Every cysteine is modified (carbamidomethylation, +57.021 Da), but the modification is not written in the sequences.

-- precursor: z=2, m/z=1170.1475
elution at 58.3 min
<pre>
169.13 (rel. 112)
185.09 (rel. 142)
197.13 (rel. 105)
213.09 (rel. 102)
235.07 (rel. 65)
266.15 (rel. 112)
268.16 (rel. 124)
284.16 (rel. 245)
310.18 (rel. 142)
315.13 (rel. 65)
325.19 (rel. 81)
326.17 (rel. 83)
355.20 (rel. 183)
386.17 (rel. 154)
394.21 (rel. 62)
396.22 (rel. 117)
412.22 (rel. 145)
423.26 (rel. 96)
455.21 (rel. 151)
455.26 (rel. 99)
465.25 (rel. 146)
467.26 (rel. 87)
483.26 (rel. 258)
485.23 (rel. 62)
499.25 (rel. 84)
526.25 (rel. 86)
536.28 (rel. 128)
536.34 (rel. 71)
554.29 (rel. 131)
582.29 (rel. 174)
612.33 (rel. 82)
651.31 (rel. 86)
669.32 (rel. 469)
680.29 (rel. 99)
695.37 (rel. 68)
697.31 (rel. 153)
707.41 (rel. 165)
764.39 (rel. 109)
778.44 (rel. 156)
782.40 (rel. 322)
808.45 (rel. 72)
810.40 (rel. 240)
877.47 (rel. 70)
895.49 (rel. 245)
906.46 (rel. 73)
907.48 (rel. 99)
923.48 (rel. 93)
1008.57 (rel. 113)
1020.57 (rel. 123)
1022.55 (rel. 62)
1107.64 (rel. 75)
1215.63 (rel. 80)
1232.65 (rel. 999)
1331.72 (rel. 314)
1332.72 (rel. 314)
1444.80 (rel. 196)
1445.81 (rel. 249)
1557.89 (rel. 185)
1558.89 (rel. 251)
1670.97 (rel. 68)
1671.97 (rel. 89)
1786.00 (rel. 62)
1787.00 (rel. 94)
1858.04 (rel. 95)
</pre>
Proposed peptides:
1) SPVAGAADILLVPDIEAGNILYK	99%
Elemental formula: C107H175N25O33 | Calculated mass: 2338.2784 Da | Error: +0.9 ppm | Source protein: Phosphate butyryltransferase (ptb2, B5YA15) | Position in protein: 232-254 | Organism: Coprothermobacter proteolyticus | Order taken from the database: S1-P2, P13-D14, G18-N19, Y22-K23
Annotation:
<pre>
169.13 (rel. 112) int PV-CO
185.09 (rel. 142) b2
197.13 (rel. 105) int PV
213.09 (rel. 102) int PD
235.07 (rel. 65) ?
266.15 (rel. 112) b3-H2O
268.16 (rel. 124) int PVA
284.16 (rel. 245) b3
310.18 (rel. 142) y2
315.13 (rel. 65) int GAAD
325.19 (rel. 81) int PVAG
326.17 (rel. 83) int PDI
355.20 (rel. 183) b4
386.17 (rel. 154) ?
394.21 (rel. 62) b5-H2O
396.22 (rel. 117) int PVAGA
412.22 (rel. 145) b5
423.26 (rel. 96) y3
455.21 (rel. 151) int PDIE
455.26 (rel. 99) a6
465.25 (rel. 146) b6-H2O
467.26 (rel. 87) int PVAGAA
483.26 (rel. 258) b6
485.23 (rel. 62) ?
499.25 (rel. 84) ?
526.25 (rel. 86) int PDIEA
536.28 (rel. 128) b7-H2O
536.34 (rel. 71) y4
554.29 (rel. 131) b7
582.29 (rel. 174) ?
612.33 (rel. 82) ?
651.31 (rel. 86) b8-H2O
669.32 (rel. 469) b8
680.29 (rel. 99) ?
695.37 (rel. 68) ?
697.31 (rel. 153) ?
707.41 (rel. 165) y6
764.39 (rel. 109) b9-H2O
778.44 (rel. 156) y7
782.40 (rel. 322) b9
808.45 (rel. 72) ?
810.40 (rel. 240) ?
877.47 (rel. 70) b10-H2O
895.49 (rel. 245) b10
906.46 (rel. 73) ?
907.48 (rel. 99) y8
923.48 (rel. 93) ?
1008.57 (rel. 113) b11
1020.57 (rel. 123) y9
1022.55 (rel. 62) ?
1107.64 (rel. 75) b12
1215.63 (rel. 80) y11-NH3
1232.65 (rel. 999) y11
1331.72 (rel. 314) y12
1332.72 (rel. 314) y12 13C
1444.80 (rel. 196) y13
1445.81 (rel. 249) y13 13C
1557.89 (rel. 185) y14
1558.89 (rel. 251) y14 13C
1670.97 (rel. 68) y15
1671.97 (rel. 89) y15 13C
1786.00 (rel. 62) y16
1787.00 (rel. 94) y16 13C
1858.04 (rel. 95) ?
</pre>

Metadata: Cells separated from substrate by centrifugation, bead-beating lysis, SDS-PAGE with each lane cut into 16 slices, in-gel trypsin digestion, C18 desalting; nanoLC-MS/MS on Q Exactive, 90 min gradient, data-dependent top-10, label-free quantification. Cleaved with trypsin. Acquisition: HCD on Q Exactive.